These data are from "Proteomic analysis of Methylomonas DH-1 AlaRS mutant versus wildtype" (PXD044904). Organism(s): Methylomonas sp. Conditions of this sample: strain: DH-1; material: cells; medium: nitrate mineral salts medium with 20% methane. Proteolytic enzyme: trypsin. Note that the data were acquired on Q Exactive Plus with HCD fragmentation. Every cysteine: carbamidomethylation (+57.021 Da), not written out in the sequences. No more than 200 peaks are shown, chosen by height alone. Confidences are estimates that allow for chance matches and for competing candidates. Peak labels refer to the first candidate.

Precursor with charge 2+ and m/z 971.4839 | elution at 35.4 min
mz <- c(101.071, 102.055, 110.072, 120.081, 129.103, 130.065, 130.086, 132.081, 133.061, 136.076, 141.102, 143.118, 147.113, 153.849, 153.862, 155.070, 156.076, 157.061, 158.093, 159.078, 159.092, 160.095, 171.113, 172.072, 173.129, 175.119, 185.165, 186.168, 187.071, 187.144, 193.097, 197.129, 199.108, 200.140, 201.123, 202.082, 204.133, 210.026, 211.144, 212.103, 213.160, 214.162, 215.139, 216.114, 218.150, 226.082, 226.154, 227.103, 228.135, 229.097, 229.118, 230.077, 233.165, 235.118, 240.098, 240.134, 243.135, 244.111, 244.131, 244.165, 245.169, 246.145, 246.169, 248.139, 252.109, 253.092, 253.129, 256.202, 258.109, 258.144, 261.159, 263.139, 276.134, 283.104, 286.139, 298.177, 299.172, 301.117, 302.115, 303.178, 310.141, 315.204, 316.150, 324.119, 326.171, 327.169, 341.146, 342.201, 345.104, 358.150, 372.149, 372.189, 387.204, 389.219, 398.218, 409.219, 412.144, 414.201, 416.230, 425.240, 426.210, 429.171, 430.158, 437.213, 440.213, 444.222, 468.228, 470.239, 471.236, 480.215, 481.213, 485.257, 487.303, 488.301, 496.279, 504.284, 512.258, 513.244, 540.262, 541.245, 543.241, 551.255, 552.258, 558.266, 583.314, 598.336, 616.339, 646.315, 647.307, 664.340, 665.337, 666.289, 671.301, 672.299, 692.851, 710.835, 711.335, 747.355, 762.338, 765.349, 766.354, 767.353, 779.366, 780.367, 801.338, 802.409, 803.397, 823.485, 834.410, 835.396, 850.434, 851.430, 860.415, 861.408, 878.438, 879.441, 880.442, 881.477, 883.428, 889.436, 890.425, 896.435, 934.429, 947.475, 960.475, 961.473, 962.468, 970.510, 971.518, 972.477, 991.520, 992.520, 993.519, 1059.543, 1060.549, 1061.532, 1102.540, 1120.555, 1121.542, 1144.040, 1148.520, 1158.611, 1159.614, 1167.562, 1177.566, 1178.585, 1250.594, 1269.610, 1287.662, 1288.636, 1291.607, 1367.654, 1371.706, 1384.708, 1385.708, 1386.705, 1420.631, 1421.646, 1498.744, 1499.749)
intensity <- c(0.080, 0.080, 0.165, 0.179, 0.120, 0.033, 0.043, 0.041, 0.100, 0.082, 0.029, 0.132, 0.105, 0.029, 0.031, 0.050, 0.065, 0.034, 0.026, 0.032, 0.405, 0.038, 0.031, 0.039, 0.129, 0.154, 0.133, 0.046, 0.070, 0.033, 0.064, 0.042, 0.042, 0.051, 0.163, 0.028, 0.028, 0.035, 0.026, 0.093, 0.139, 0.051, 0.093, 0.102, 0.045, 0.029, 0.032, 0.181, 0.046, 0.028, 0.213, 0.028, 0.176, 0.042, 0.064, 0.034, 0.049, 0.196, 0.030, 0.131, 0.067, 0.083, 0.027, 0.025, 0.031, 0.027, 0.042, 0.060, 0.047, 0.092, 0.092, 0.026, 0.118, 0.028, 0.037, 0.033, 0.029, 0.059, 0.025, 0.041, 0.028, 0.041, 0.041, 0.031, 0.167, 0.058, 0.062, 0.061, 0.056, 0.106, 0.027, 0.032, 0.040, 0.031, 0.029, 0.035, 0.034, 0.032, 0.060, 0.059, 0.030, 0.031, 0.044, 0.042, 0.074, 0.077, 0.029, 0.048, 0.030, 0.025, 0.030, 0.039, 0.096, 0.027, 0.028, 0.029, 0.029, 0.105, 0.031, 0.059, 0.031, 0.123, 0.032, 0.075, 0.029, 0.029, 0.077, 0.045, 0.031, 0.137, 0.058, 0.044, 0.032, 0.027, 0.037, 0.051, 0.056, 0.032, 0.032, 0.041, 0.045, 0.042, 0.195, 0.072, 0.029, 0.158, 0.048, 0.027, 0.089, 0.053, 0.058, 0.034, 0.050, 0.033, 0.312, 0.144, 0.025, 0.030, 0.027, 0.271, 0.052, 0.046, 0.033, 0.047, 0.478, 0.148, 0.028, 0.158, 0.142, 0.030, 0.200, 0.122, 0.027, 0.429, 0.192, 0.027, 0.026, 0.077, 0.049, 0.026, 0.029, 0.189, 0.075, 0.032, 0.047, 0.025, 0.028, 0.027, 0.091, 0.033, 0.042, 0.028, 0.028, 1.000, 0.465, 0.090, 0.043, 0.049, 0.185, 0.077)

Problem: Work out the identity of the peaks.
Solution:
101.071: Q immonium
102.055: E immonium
158.093: y1-NH3+
159.092: W immonium
160.095: W immonium isotope
173.129: a2+
175.119: y1+
201.123: b2+
240.134: b3-H2O+
258.144: b3+
303.178: y2+
326.171: int. PEV
341.146: int. NPE
358.150: int. GWN
416.230: a4+
425.240: int. PEVV
426.210: b4-H2O+
440.213: int. NPEV
444.222: b4+
471.236: int. LGWN
487.303: y4+
496.279: int. PEVVA
540.262: b5-H2O+
541.245: b5-NH3+
558.266: b5+
598.336: y5-H2O+
616.339: y5+
692.851: y13++
766.354: b7-H2O+
767.353: b7-H2O+ isotope
802.409: y7+
834.410: y15-NH3++
883.428: b8+
889.436: y8+
960.475: y9+
961.473: y9+ isotope
962.468: y9+ 2nd isotope
1059.543: y10+
1060.549: y10+ isotope
1158.611: y11+
1159.614: y11+ isotope
1287.662: y12+
1384.708: y13+
1385.708: y13+ isotope
1386.705: y13+ 2nd isotope
1498.744: y14+
1499.749: y14+ isotope

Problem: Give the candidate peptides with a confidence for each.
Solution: SLGWNPEVVASGEEAIQR, 99%

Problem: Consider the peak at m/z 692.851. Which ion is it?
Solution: Ion: y13++. m/z: 692.851. Corresponds to the last 13 residues (PEVVASGEEAIQR), charge 2+.